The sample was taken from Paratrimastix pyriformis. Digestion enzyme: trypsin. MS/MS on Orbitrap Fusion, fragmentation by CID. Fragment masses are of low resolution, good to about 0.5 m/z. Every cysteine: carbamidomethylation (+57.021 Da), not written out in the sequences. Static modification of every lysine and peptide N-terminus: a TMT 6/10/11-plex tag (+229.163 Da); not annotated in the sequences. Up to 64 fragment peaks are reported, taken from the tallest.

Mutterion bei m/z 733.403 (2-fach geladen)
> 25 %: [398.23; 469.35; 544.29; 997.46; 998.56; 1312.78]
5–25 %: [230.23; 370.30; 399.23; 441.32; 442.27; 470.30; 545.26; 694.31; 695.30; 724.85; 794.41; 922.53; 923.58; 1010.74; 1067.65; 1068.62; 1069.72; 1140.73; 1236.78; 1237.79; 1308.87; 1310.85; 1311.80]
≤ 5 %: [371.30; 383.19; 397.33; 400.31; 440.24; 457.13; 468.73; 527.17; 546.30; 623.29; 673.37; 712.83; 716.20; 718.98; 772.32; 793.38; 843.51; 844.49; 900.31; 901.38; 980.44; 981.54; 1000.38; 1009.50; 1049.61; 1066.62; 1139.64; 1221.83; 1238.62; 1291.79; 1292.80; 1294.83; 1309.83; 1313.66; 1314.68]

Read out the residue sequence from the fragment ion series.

The neutral mass of the precursor (m/z 733.403, 2+) is 1464.791 Da.

y series, C-terminal residue first, counted from water plus a proton (19.018):
y? 457.13: +438.11 = residues left unassigned
y? 544.29: +87.16 = S
y? 673.37: +129.08 = E
y? 772.32: +98.95 = V
y? 900.31: +127.99 = a gap (could be Q, or A + G, in either order)
y? 997.46: +97.15 = P
y? 1139.64: +142.18 = perhaps A + A
Step from the last y ion to MH+: 326.16 = P with the terminal +229.16

b ladder, read from the N-terminal end, beginning with a proton (1.007):
b2 398.23: +397.22 = a gap (could be A + P, after taking off the terminal +229.16, in either order)
b3 469.35: +71.12 = A
b5 623.29: +153.94 = a gap (could be G + P, in either order)
b6 694.31: +71.02 = A
b7 793.38: +99.07 = V
b8 922.53: +129.15 = E
b9 1009.50: +86.97 = S
b10 1066.62: +57.12 = G
Whole peptide (MH+, less water) minus the last b ion: 381.17 = residues left unassigned

From b 398.23, y 1139.64 and the neutral mass: 71.06 = A
From b 623.29, y 900.31 and the neutral mass: 56.79 = G

That gives PAAPGAVESG<gap 381.17>; these steps do not settle the rest.

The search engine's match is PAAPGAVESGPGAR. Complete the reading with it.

- PGAR: calculated 381.212, observed 381.17
The whole peptide comes to 1464.789 Da, against 1464.791 measured.

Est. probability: 0.99
Annotated peaks: 469.35 is b3, 997.46 is y11, 398.23 is b2, 544.29 is y6, 922.53 is b8, 370.30 is a2, 399.23 is b2 M+1, 441.32 is a3, 694.31 is b6, 793.38 is b7, 1066.62 is b10, 440.24 is y5-NH3, 673.37 is y7, 383.19 is y4-NH3, 900.31 is y10, 1009.50 is b9, 980.44 is y11-NH3, 623.29 is b5, 1139.64 is y13, 772.32 is y8, 457.13 is y5